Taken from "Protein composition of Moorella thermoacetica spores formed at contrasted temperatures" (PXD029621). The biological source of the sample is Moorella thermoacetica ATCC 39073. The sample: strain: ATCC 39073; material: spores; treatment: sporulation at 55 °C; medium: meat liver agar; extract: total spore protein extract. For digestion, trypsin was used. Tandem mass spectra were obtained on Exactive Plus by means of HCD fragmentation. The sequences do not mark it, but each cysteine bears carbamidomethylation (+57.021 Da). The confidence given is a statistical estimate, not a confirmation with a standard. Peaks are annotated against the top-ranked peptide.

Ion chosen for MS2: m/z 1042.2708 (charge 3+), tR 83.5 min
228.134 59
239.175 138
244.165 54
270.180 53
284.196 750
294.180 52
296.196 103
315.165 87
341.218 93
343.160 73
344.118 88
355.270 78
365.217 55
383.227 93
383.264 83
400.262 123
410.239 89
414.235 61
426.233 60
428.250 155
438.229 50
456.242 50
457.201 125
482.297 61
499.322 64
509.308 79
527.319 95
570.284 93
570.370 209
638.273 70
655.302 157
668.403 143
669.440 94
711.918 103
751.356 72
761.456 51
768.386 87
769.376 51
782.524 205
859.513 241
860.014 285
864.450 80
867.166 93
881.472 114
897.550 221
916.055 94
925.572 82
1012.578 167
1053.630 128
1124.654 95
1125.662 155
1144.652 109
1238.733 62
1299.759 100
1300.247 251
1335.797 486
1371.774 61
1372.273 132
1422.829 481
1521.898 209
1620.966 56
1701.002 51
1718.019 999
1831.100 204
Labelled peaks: 228.134 [IN internal] | 244.165 [y_2] | 270.180 [LVG internal] | 284.196 [b_3] | 296.196 [PVV internal] | 343.160 [NDI internal] | 344.118 [NND internal] | 355.270 [a_4] | 383.227 [PVVS internal] | 383.264 [b_4] | 400.262 [y_3] | 426.233 [PTIN internal] | 456.242 [NDIL internal] | 457.201 [INND internal] | 499.322 [a_6] | 509.308 [b_6-H2O] | 527.319 [b_6] | 570.370 [y_5] | 655.302 [PTINND internal] | 668.403 [y_12 2+] | 669.440 [y_6] | 711.918 [y_13 2+] | 761.456 [y_14 2+] | 782.524 [y_7] | 859.513 [y_16 2+] | 860.014 [y_16 2+ M+1] | 897.550 [y_8] | 916.055 [y_17 2+] | 1012.578 [y_9] | 1125.662 [y_10] | 1335.797 [y_12] | 1371.774 [y_26 2+] | 1372.273 [y_26 2+ M+1] | 1422.829 [y_13] | 1521.898 [y_14] | 1620.966 [y_15] | 1701.002 [y_16-NH3] | 1718.019 [y_16] | 1831.100 [y_17]
Interpretation: AVLVGSPTINNDILPVVSPLLDDLVGLRPK (almost certain, 99%)
Modified residues: none
Elemental formula: C142H242N36O42
Calculated mass: 3123.7907 Da
Mass error: -0.1 ppm
Bonds covered: 17 of 29
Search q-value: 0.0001
Precursor neutral mass: 3123.791 Da
Residues the ladder does not order: A1-L3, G5-S6, P7-I13, P19-L20, G26-L27, P29-K30